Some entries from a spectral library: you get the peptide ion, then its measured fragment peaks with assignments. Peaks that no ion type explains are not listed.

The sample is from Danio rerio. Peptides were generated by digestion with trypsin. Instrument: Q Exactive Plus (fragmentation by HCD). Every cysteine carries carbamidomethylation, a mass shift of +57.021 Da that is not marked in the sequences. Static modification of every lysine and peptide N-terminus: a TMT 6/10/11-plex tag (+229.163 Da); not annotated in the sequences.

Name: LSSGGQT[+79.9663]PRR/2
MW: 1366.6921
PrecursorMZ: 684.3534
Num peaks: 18
112.086 2 Imm-R-NH3
175.118 12 y1
230.169 7 tag ion
315.258 2 a1
343.253 4 b1
411.245 2 y3-NH3
428.271 8 y3
430.284 2 b2
548.307 2 b9-H3PO4^2
613.350 2 b5-H2O
635.362 100 parent-H3PO4^2
675.346 2 parent-H2O^2
675.838 5 parent-NH3^2
759.417 1 b6
842.454 10 b7-H3PO4
927.475 3 y9-H3PO4
1025.449 1 y9
1095.611 3 b9-H3PO4
Probability: 98%

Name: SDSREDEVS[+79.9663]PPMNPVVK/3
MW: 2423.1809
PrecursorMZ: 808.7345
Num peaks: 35
169.133 2 int(PV-CO)
197.128 2 int(PV)
230.169 7 tag ion
336.235 4 y4^2
343.142 2 int(PMN)
376.274 13 y1
432.227 10 b2
440.195 3 int(PPMN)
460.217 16 b6^2
475.342 12 y2
524.738 11 b7^2
555.829 22 y8^2
574.273 4 b8^2
574.410 4 y3
608.783 58 b9-H3PO4^2
657.309 10 b10-H3PO4^2
671.462 28 y4
705.835 4 b11-H3PO4^2
771.352 3 b12-H3PO4^2
776.072 100 parent-H3PO4^3
785.504 7 y5
802.727 2 parent-H2O^3
828.376 17 b13-H3PO4^2
916.543 3 y6
919.424 2 b6
926.440 3 b15-H3PO4^2
947.995 5 y15-H3PO4^2
1013.597 7 y7
1048.471 2 b7
1110.650 20 y8
1147.538 2 b8
1179.673 1 y9-H3PO4
1216.560 15 b9-H3PO4
1407.782 2 y11-H3PO4
1655.740 2 b13-H3PO4
Probability: 99%

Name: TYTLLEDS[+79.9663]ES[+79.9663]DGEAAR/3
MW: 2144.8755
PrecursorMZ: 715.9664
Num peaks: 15
102.054 35 Imm-E
136.075 19 Imm-Y
175.118 36 y1
230.168 59 tag ion
246.155 25 y2
317.191 35 y3
331.217 14 b1
503.253 46 y5
595.324 76 b3
618.279 13 y6
687.299 36 y7-H3PO4
690.401 17 b4-H2O
708.408 100 b4
821.490 37 b5
950.529 18 b6
Probability: 99%